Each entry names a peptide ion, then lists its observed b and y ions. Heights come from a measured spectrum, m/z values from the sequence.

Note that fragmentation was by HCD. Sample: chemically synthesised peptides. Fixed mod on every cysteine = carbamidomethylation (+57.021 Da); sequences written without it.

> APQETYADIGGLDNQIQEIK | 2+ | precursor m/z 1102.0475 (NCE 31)
147.113 / 15 [y1]
169.097 / 19 [b2]
260.197 / 22 [y2]
297.156 / 22 [b3]
389.239 / 12 [y3]
426.198 / 51 [b4]
517.298 / 48 [y4]
527.246 / 31 [b5]
630.382 / 28 [y5]
690.309 / 27 [b6]
758.441 / 8 [y6]
761.346 / 14 [b7]
872.484 / 37 [y7]
876.373 / 40 [b8]
987.511 / 23 [y8]
989.457 / 16 [b9]
1046.479 / 3 [b10]
1066.529 / 7 [y19²⁺]
1100.595 / 7 [y9]
1103.500 / 4 [b11]
1157.616 / 26 [y10]
1214.638 / 100 [y11]
1327.722 / 39 [y12]
1331.611 / 4 [b13]
1442.749 / 38 [y13]
1445.654 / 2 [b14]
1513.786 / 39 [y14]
1573.713 / 2 [b15]
1676.849 / 21 [y15]
1686.797 / 2 [b16]
1777.897 / 14 [y16]
1906.939 / 4 [y17]

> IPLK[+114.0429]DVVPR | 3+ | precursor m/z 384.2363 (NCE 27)
136.589 / 4 [y2²⁺]
175.119 / 18 [y1]
186.124 / 2 [y3²⁺]
211.144 / 13 [b2]
272.172 / 100 [y2]
324.228 / 1 [b3]
371.240 / 34 [y3]
414.240 / 5 [y6²⁺]
470.309 / 21 [y4]
470.782 / 9 [y7²⁺]
519.309 / 53 [y8²⁺]
566.366 / 1 [b4]
585.336 / 28 [y5]
681.393 / 5 [b5]
780.461 / 10 [b6]
827.473 / 15 [y6]
940.557 / 4 [y7]

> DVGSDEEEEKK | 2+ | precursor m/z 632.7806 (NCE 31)
147.113 / 24 [y1]
215.103 / 24 [b2]
272.124 / 8 [b3]
275.208 / 17 [y2]
404.250 / 11 [y3]
497.222 / 8 [y8²⁺]
525.733 / 68 [y9²⁺]
533.293 / 7 [y4]
575.267 / 23 [y10²⁺]
662.336 / 7 [y5]
791.378 / 14 [y6]
906.405 / 22 [y7]
993.437 / 18 [y8]
1050.459 / 100 [y9]

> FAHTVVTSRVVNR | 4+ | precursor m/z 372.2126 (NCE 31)
175.119 / 18 [y1]
229.113 / 5 [b4²⁺]
289.162 / 6 [y2]
322.204 / 2 [y5²⁺]
356.172 / 16 [b3]
365.720 / 16 [y6²⁺]
388.230 / 8 [y3]
416.243 / 100 [y7²⁺]
423.246 / 12 [y11³⁺]
446.925 / 3 [y12³⁺]
457.219 / 13 [b4]
465.778 / 69 [y8²⁺]
487.299 / 12 [y4]
515.312 / 32 [y9²⁺]
556.288 / 6 [b5]
565.836 / 76 [y10²⁺]

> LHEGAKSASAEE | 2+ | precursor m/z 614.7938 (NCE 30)
148.060 / 16 [y1]
251.150 / 100 [b2]
277.103 / 9 [y2]
348.140 / 3 [y3]
362.193 / 2 [b7²⁺]
380.193 / 31 [b3]
397.711 / 2 [b8²⁺]
435.172 / 3 [y4]
437.214 / 4 [b4]
441.227 / 2 [b9²⁺]
476.746 / 8 [b10²⁺]
508.251 / 10 [b5]
541.267 / 34 [b11²⁺]
558.252 / 76 [y11²⁺]
593.241 / 3 [y6]
636.346 / 4 [b6]
721.336 / 4 [y7]
723.378 / 2 [b7]
792.373 / 3 [y8]
794.416 / 6 [b8]
849.395 / 23 [y9]
881.448 / 6 [b9]
952.485 / 11 [b10]
978.437 / 50 [y10]
1081.527 / 7 [b11]

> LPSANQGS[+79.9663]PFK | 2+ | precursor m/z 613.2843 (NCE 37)
147.113 / 100 [y1]
211.144 / 29 [b2]
294.181 / 10 [y2]
298.176 / 8 [b3]
391.234 / 38 [y3]
556.742 / 16 [y10²⁺]
928.392 / 20 [y8]
1015.424 / 38 [y9]

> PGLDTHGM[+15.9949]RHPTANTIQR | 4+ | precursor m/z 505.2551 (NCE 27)
155.081 / 17 [b2]
175.119 / 17 [y1]
383.193 / 42 [b4]
450.749 / 25 [y8²⁺]
545.943 / 67 [y14³⁺]
559.762 / 17 [b10²⁺]
584.285 / 8 [y15³⁺]
621.980 / 25 [y16³⁺]
631.352 / 17 [y5]
640.987 / 100 [y17³⁺]
678.321 / 25 [b7]
699.357 / 17 [y12²⁺]
702.389 / 17 [y6]

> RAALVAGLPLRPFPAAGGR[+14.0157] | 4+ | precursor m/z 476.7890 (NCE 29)
256.171 / 2 [b5²⁺]
271.656 / 2 [y6²⁺]
291.690 / 4 [b6²⁺]
303.178 / 2 [y3]
320.200 / 3 [b7²⁺]
374.215 / 5 [y4]
384.893 / 6 [y11³⁺]
412.267 / 13 [b4]
445.252 / 3 [y5]
471.767 / 1 [y9²⁺]
511.335 / 17 [b5]
528.309 / 4 [y10²⁺]
542.305 / 2 [y6]
576.835 / 100 [y11²⁺]
582.372 / 3 [b6]
633.378 / 3 [y12²⁺]
639.394 / 44 [b7]
661.888 / 20 [y13²⁺]
681.922 / 6 [b13²⁺]
697.407 / 14 [y14²⁺]
752.478 / 6 [b8]
765.967 / 1 [b15²⁺]
786.426 / 3 [y8]